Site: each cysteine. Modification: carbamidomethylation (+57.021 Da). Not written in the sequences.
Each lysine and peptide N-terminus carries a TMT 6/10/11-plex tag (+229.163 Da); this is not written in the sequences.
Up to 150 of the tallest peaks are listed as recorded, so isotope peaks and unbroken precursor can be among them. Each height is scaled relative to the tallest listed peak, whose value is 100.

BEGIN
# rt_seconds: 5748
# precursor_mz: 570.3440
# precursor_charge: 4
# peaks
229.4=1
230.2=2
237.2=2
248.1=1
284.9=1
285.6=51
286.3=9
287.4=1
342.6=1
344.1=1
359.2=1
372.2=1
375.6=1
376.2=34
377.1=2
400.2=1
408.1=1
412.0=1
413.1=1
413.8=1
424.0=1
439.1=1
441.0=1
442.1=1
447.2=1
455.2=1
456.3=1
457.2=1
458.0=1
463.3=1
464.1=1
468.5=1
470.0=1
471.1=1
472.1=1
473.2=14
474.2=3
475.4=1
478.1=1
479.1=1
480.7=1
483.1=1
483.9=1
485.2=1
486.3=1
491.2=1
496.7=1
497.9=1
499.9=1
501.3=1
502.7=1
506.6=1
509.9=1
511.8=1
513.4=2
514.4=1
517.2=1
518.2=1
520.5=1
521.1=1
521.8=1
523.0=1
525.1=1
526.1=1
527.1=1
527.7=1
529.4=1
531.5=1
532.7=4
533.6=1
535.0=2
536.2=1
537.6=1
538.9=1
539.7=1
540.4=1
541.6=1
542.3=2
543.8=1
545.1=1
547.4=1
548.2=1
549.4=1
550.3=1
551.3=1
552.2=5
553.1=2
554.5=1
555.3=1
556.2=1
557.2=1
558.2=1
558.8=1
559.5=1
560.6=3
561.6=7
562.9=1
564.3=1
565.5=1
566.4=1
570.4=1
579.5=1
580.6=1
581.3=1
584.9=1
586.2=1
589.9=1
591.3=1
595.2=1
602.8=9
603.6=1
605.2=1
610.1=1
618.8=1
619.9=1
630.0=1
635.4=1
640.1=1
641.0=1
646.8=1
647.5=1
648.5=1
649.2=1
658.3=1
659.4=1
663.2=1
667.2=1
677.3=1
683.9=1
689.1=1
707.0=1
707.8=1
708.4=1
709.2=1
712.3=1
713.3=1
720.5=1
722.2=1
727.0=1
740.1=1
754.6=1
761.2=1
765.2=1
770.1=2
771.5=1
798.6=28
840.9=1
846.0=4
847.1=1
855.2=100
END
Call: LQGILADLRDVDGLPPK
Reliability: confident
Formula: C97[13C]8H178N24[15N]2O29; Theoretical neutral mass: 2277.3462 Da; Precursor mass error: +0.3 ppm; Share of listed intensity explained: 71%; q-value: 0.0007; Taxon: Mus musculus
Peak labels: 855.2 b14^2+, 285.6 y3^2+, 376.2 y1, 798.6 b13^2+, 473.2 y2, 552.2 y3-18, 846.0 b14-18^2+, 474.2 y2 isotope, 237.2 y2^2+, 535.0 y8^2+, 377.1 y1 isotope, 553.1 y3-18 isotope

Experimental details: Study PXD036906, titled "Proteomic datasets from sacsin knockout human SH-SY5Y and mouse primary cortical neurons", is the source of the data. The biological source of the sample is Mus musculus. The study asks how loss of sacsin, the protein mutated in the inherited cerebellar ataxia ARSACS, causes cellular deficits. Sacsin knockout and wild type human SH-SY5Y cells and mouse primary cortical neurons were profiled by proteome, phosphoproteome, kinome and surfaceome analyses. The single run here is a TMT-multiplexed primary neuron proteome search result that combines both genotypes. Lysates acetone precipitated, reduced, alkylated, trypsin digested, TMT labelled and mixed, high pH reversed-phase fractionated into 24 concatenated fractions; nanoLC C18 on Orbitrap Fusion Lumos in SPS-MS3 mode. Protein digestion was performed with trypsin. The data were collected using CID fragmentation. MS2 resolution: low (0.5 m/z tolerance).